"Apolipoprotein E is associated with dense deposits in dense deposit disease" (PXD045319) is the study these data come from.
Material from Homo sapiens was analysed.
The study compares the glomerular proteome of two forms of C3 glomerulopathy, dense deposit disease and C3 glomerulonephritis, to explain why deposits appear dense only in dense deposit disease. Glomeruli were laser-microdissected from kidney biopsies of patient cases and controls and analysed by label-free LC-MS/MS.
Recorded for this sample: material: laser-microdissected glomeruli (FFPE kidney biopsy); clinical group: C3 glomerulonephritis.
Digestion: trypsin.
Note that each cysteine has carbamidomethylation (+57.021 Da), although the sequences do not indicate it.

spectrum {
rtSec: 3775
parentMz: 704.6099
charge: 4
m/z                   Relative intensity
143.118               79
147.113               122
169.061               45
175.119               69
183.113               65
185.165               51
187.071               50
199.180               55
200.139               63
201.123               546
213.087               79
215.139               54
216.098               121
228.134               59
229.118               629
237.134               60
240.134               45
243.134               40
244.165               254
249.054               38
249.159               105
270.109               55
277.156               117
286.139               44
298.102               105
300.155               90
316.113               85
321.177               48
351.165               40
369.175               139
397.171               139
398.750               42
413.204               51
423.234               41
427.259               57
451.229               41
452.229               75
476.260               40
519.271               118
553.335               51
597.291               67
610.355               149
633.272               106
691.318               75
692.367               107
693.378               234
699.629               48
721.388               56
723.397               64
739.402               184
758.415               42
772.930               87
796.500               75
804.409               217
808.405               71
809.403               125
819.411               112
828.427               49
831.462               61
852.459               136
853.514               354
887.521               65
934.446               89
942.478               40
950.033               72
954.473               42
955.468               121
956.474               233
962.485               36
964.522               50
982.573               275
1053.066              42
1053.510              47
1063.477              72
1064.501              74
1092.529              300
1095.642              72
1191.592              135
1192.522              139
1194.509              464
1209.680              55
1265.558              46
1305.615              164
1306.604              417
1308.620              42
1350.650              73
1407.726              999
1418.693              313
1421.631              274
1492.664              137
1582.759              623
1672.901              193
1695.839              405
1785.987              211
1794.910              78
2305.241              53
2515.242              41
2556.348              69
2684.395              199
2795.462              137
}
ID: VEAPSLDVHMDSPDINIEGPDVKIPK - 90%
PTMs: none
Molecular formula: C123H199N31O42S
Error: -0.2 ppm
Matched intensity: 17%
Protein's organism: Homo sapiens
Neutral mass: 2814.410 Da
Order not shown by the fragments: V1-E2, P4-I15, I17-E18, P20-I24
Annotation: y1 (147.113); a2 (201.123); b2 (229.118); y2 (244.165); b3 (300.155); y7(2+) (398.750); y8(2+) (427.259); y7 (796.500); y8 (853.514); y10 (1095.642); y11 (1209.680)